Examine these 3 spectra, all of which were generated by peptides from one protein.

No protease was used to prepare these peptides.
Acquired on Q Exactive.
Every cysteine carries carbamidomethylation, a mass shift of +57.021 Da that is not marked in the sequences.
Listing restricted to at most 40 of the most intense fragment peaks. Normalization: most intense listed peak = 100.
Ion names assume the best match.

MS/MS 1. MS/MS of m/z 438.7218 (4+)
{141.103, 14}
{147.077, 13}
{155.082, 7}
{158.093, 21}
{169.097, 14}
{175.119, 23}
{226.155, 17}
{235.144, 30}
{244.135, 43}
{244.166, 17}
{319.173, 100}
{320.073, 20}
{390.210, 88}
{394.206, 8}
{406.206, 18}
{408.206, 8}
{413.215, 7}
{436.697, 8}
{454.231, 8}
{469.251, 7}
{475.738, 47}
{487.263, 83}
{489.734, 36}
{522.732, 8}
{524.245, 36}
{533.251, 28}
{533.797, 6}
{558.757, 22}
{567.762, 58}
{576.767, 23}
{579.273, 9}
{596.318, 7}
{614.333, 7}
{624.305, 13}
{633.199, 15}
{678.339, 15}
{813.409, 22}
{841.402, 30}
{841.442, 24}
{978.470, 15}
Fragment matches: y1 +R (175.12), y3 +SG (319.17), y4 +A (390.21), y5 +P (487.26), y5++ (244.14), b4 (579.27), b5 +V (678.34), b6 +Y (841.40), b7 +H (978.47), b7++ (489.73), b8++ +S (533.25), b9++ +S (576.77), y1-NH3 (158.09), y5-H2O (469.25), b8-H2O++ (524.25), b9-H2O++ (567.76), b10-H2O++ (624.31), a2 (235.14), a6 (813.41), int. PA-CO (141.10), int. PA (169.10)
Likeliest peptide: YVCRVYHSSLPASGR 99%

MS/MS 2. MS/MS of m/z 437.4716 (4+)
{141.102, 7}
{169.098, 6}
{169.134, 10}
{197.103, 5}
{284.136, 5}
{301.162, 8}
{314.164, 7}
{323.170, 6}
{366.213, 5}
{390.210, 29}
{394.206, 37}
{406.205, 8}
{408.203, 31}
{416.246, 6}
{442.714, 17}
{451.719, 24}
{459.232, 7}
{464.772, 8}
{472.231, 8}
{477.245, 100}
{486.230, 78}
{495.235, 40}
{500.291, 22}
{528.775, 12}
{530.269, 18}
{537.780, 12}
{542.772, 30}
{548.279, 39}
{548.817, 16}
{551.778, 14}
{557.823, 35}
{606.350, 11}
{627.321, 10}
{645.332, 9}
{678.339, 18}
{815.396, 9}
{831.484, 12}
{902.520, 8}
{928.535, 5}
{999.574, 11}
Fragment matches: y4 (390.21), y5 +S (477.25), y6 +A (548.28), y7 +P (645.33), y7++ (323.17), b5 (678.34), b6 +H (815.40), b6++ (408.20), b7++ +S (451.72), b8++ +S (495.24), b9++ +L (551.78), b13+++ (472.23), y5-H2O (459.23), y6-H2O (530.27), y7-H2O (627.32), y7-H2O++ (314.16), b7-H2O++ (442.71), b8-H2O++ (486.23), b9-H2O++ (542.77), int. PA-CO (141.10), int. PA (169.10), int. SGR (301.16)
Likeliest peptide: VCRVYHSSLPASGRSA 99%

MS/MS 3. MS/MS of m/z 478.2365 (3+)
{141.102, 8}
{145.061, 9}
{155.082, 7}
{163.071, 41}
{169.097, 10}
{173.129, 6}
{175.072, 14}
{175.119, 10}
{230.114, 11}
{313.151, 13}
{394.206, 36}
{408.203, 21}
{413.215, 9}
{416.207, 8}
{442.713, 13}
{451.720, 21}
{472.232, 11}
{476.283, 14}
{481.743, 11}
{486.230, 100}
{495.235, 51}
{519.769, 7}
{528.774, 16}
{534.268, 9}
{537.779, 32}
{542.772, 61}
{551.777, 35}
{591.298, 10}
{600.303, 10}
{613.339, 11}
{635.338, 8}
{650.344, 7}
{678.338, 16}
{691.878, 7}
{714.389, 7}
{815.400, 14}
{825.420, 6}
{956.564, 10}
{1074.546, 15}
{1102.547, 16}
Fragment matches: y2 +SG (163.07), b3 +VCR (416.21), b5 +VY (678.34), b6 +H (815.40), b6++ (408.20), b7++ +S (451.72), b8++ +S (495.24), b9 +L (1102.55), b9++ (551.78), b10++ +P (600.30), y2-H2O (145.06), y4-H2O (313.15), b7-H2O++ (442.71), b8-H2O++ (486.23), b9-H2O++ (542.77), b10-H2O++ (591.30), a5 (650.34), a9 (1074.55), precursor-H2O+++ (472.23), int. PA-CO (141.10), int. PA (169.10), int. SS (175.07)
Likeliest peptide: VCRVYHSSLPASG 99%

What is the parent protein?
Tapasin (Tapbp, Q9R233, Mus musculus).

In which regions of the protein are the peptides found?
YVCRVYHSSLPASGR (383-397), VCRVYHSSLPASG (384-396), VCRVYHSSLPASGRSA (384-399).

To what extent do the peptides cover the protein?
17 of the 465 residues, or 4%.